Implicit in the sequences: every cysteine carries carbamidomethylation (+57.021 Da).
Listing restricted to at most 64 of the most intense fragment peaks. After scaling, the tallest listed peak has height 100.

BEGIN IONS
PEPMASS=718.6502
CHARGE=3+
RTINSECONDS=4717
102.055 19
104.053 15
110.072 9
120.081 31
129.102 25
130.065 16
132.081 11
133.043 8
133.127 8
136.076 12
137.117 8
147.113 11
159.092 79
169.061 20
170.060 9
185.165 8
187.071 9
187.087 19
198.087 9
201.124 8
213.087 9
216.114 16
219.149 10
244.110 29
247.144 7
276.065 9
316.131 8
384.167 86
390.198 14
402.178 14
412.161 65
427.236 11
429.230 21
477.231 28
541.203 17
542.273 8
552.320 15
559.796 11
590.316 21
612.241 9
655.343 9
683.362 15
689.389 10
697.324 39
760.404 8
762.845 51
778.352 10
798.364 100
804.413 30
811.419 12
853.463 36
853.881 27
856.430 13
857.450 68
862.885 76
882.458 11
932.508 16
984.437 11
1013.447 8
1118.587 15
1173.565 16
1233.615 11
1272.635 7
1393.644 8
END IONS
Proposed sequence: EGGWEAMCDWKDVLSGGEK - 0.99
Modifications: only the fixed ones
Calculated monoisotopic mass: 2152.9194 Da
Mass error: +4.4 ppm
Matched intensity: 62%
Protein match: ATP-binding cassette sub-family D member 1 (ABCD1, P33897)
Position in protein: 592-610
Species: Homo sapiens
Stretches of unproven order: E1-G2, G3-W4, G16-E18
Peak assignments: 798.364 y14++, 159.092 immonium W, 862.885 y15++, 412.161 b4-H2O, 762.845 y13++, 697.324 y12++, 804.413 y8, 244.110 internal GW, 477.231 y5, 853.881 y15-H2O++, 129.102 y1-H2O, 590.316 y6, 169.061 b2-H2O, 102.055 a1, 187.087 y4-NH3++, 541.203 b5-H2O, 216.114 internal GW-CO, 932.508 y9, 104.053 immonium M, 1118.587 y10, 390.198 y4, 147.113 y1, 559.796 y10++, 1233.615 y11, 984.437 y17++, 689.389 y7, 187.071 b2, 276.065 internal CD, 612.241 b6-H2O, 201.124 internal LS, 133.043 immonium C(cam), 1393.644 y12, 316.131 internal WE

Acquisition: The sample is from Homo sapiens. Sample details: extract: whole proteome; method: triplex SILAC (light/medium/heavy), basic reversed-phase fractionation, Q Exactive; silac mix: light DMSO, medium lenalidomide 1 uM, heavy lenalidomide 10 uM; fraction: 09. Proteolytic enzyme: trypsin. Fragmented by HCD.